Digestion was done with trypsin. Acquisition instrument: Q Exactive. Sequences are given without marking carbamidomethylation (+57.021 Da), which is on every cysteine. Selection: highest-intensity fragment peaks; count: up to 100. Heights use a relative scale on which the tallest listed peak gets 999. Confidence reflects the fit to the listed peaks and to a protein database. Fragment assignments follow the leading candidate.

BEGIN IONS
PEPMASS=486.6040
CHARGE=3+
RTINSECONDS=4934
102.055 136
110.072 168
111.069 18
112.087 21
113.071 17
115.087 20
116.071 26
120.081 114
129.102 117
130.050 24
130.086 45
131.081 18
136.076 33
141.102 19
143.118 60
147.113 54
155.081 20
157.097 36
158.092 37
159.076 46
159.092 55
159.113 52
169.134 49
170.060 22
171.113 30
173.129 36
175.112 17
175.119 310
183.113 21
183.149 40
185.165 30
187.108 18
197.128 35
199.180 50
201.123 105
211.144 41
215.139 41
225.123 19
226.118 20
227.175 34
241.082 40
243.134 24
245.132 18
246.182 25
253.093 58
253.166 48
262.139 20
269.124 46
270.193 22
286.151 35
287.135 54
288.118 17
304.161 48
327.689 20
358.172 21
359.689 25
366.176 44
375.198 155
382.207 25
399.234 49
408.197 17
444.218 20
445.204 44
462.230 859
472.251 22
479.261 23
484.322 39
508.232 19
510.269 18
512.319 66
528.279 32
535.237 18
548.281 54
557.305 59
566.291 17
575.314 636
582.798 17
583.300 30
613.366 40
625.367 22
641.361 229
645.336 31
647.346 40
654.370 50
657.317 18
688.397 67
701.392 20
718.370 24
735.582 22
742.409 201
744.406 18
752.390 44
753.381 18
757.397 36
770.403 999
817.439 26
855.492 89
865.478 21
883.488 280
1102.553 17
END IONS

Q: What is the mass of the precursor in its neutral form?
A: Neutral mass: 1456.790 Da; formula: (m/z − 1.00728) × 3.

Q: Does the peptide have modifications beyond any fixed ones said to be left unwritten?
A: No modifications to list.

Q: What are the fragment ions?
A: 102.055: Imm-E, 112.087: Imm-R-NH3, 131.081: internal SA-CO, 158.092: y1-NH3+, 159.076: internal SA, 173.129: internal LS-CO, 175.119: y1+, 183.113: internal LS-H2O, 199.180: internal IL-CO, 201.123: internal LS, 215.139: internal EL-CO, 225.123: internal EL-H2O, 227.175: internal IL, 243.134: internal EL, 253.166: b2-NH3+, 270.193: b2+, 286.151: y2-H2O+, 287.135: y2-NH3+, 288.118: internal SAE, 304.161: y2+, 358.172: y3-NH3+, 375.198: y3+, 382.207: b3-NH3+, 399.234: b3+, 444.218: y4-H2O+, 445.204: y4-NH3+, 462.230: y4+, 484.322: a4+, 512.319: b4+, 528.279: internal RELE, 557.305: y5-H2O+, 575.314: y5+, 613.366: a5+, 641.361: b5+, 688.397: y6+, 742.409: a6+, 752.390: b6-H2O+, 753.381: b6-NH3+, 770.403: b6+, 817.439: y7+, 855.492: a7+, 865.478: b7-H2O+, 883.488: b7+

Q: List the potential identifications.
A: IRELEEILSAER (99%)

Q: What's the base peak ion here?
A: The ion at m/z 770.403 is b6+, corresponding to the first 6 residues (IRELEE), charge 1+.